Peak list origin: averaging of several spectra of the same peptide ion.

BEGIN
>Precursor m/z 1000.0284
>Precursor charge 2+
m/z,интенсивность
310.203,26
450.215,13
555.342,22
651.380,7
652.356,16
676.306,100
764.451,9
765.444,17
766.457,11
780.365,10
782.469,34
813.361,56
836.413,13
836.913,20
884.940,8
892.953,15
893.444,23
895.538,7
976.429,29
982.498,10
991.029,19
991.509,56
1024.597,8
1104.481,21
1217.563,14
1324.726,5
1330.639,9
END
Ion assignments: 450.215 -> y4, 676.306 -> y6, 813.361 -> y7, 976.429 -> y8, 1104.481 -> y9, 1217.563 -> y10, 1330.639 -> y11, 836.413 -> y14(2+), 892.953 -> y15(2+), 555.342 -> b5, 782.469 -> b7, 895.538 -> b8, 310.203 -> b3-18, 651.380 -> b6-18, 652.356 -> b6-17, 764.451 -> b7-18, 765.444 -> b7-17, 991.509 -> p-17(2+), 766.457 -> b7-17 iso1, 836.913 -> y14(2+) iso1, 893.444 -> y15(2+) iso1
Proposed peptides: {"LTIINNLLQYHPESSEK": "99%"}
Modified residues: none
Explained intensity: 90%
Order not shown by the fragments: L1-T2, I4-N5, P12-E13, S14-K17

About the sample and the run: The sample is from Zea mays. Fragmentation was done with CID.